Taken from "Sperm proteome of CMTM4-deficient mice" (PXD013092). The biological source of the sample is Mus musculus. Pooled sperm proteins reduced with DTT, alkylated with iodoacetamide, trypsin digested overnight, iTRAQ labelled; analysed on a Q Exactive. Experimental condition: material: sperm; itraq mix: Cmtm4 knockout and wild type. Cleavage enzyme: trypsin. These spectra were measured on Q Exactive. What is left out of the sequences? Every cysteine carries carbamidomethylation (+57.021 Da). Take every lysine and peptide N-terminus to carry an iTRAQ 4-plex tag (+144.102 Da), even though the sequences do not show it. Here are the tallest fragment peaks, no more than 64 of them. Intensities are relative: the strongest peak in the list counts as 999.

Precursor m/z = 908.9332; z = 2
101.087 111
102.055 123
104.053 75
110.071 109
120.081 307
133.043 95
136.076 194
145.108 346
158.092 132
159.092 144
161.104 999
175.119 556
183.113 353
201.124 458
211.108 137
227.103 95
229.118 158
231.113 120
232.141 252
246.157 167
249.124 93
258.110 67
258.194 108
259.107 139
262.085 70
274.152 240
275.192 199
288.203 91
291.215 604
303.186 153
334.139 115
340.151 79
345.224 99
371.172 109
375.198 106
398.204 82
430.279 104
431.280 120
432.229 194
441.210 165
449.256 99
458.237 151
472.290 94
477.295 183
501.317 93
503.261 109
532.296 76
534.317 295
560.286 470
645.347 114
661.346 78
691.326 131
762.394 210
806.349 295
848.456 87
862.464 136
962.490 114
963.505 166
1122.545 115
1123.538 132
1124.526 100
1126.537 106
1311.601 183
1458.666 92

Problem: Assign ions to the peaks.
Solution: 291.215 (y1+) | 560.286 (b4+) | 145.108 (whole tag) | 534.317 (y3+) | 806.349 (b6+) | 274.152 (b1+) | 136.076 (imm(Y)) | 477.295 (y2+) | 246.157 (a1+) | 159.092 (imm(W)) | 691.326 (b5+) | 102.055 (imm(E)) | 645.347 (y4-NH3+) | 503.261 (b3+) | 1126.537 (y7+) | 375.198 (b2+) | 848.456 (y5+) | 104.053 (imm(M))

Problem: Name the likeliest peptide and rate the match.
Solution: ETQGMN(deam)YWQGWK (confidence 99%)

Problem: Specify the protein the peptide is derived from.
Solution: Lysozyme-like protein 1 (Lyzl1, Q9CPX3), residues 119 to 130.

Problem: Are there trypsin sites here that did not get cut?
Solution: None.

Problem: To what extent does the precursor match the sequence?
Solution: Theoretical m/z = 908.9320, thus error = +1.4 ppm.